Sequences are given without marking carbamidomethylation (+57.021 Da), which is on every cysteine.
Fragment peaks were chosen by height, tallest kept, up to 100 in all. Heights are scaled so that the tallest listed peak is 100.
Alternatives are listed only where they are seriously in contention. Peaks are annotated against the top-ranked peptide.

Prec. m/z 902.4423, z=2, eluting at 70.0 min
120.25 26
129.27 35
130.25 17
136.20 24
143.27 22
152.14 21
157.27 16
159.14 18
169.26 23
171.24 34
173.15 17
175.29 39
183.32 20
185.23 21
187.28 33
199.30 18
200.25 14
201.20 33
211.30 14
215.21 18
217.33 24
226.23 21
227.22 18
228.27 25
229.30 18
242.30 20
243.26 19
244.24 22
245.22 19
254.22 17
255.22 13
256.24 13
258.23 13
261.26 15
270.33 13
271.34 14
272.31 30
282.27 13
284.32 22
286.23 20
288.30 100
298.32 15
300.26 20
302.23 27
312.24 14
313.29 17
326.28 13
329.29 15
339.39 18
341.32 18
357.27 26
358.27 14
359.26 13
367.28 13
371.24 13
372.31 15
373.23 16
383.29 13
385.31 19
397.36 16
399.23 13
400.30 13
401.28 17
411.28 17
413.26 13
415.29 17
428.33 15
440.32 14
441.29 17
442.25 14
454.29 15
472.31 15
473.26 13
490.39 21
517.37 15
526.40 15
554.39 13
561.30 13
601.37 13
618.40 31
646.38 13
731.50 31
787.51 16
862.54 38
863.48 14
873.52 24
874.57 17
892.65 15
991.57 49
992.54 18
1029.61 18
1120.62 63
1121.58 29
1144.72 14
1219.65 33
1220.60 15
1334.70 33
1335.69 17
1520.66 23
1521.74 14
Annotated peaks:
  175.29 y1 +R
  288.30 y2 +L
  490.39 y4 +SD
  618.40 y5 +Q
  731.50 y6 +L
  862.54 y7 +M
  991.57 y8 +E
  1120.62 y9 +E
  1219.65 y10 +V
  1334.70 y11 +D
  1520.66 y13 +GE
  171.24 b2 +LG
  284.32 b3 +I
  341.32 b4 +G
  157.27 y1-H2O
  270.33 y2-H2O
  385.31 y3-H2O
  472.31 y4-H2O
  143.27 a2
  313.29 a4
  601.37 y5-NH3 or y10-H2O++
  863.48 y7 iso1
  992.54 y8 iso1
  1121.58 y9 iso1
  1220.60 y10 iso1
  1335.69 y11 iso1
  1521.74 y13 iso1
Top hit: LGIGEDVEEMLQSDLR - 0.99
PTMs: none
Organism: Escherichia coli
Measured neutral mass: 1802.870 Da
Order taken from the database: L1-G2, S13-D14

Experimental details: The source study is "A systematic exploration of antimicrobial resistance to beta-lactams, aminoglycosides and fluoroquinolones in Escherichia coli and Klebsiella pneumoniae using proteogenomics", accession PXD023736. Origin (species): Escherichia coli. Enzyme used for proteolysis: trypsin. The spectra come from Orbitrap Fusion Lumos, and fragmentation was by HCD. The fragment scans are low resolution (about ±0.5 m/z).